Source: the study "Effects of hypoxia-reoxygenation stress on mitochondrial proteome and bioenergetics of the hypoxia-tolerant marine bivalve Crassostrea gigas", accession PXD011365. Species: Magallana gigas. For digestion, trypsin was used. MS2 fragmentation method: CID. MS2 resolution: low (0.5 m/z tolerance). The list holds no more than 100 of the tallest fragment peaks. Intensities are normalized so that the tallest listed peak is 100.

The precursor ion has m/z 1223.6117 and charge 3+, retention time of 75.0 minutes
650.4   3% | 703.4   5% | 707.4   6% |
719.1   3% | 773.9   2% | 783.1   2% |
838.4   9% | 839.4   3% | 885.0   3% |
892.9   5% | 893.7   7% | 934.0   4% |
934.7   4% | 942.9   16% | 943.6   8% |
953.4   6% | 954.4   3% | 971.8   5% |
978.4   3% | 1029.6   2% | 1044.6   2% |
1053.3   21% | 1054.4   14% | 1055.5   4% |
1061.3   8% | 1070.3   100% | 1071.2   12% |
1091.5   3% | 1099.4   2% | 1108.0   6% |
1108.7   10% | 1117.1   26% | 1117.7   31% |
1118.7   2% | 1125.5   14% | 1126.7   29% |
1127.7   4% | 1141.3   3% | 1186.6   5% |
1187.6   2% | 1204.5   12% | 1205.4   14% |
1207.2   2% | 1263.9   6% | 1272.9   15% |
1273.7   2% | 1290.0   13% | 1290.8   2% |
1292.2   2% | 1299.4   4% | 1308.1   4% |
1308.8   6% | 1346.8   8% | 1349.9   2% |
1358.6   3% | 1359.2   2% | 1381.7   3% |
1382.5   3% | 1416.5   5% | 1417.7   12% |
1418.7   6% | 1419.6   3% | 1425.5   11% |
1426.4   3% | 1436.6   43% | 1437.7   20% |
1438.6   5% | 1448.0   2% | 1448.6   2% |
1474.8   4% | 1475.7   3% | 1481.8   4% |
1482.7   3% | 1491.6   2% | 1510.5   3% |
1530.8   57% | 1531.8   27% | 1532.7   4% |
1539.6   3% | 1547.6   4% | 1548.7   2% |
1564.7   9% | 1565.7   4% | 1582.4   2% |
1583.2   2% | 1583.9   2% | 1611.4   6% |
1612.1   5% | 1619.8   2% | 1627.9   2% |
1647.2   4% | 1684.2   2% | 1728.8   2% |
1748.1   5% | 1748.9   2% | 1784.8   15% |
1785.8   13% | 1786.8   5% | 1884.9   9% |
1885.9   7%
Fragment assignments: 650.4 y5, 703.4 b7-18, 838.4 y7, 839.4 y7 iso1, 942.9 b19^2 or y17^2, 953.4 y8, 954.4 y8 iso1, 978.4 b10, 1053.3 b21^2, 1054.4 y9, 1055.5 y9 iso1, 1070.3 y20^2, 1091.5 b11, 1117.1 b22^2, 1125.5 y10, 1126.7 y21^2, 1186.6 b12-18, 1204.5 b12 or y22^2, 1272.9 b25^2, 1290.0 y24^2, 1308.1 b26^2, 1381.7 y26^2, 1417.7 b14, 1418.7 b14 iso1, 1425.5 y27^2, 1436.6 y13, 1437.7 y13 iso1, 1474.8 y28^2, 1481.8 b29^2, 1530.8 b15, 1531.8 b15 iso1, 1547.6 y14-17, 1548.7 y14-17 iso1, 1564.7 y14, 1565.7 y14 iso1, 1611.4 y31^2, 1627.9 b16, 1784.8 y16, 1785.8 y16 iso1, 1884.9 b19, 1885.9 b19 iso1
Assignment: FTQAGSEVSALLGRIPSAVGYQPTLATDMGSMQER
Chance of being right: 0.99
Calculated mass: 3667.7974 Da
Precursor error: +4.3 ppm
Share of listed intensity explained: 68%
Cleavages seen: 18 of 34
Measured neutral mass: 3667.813 Da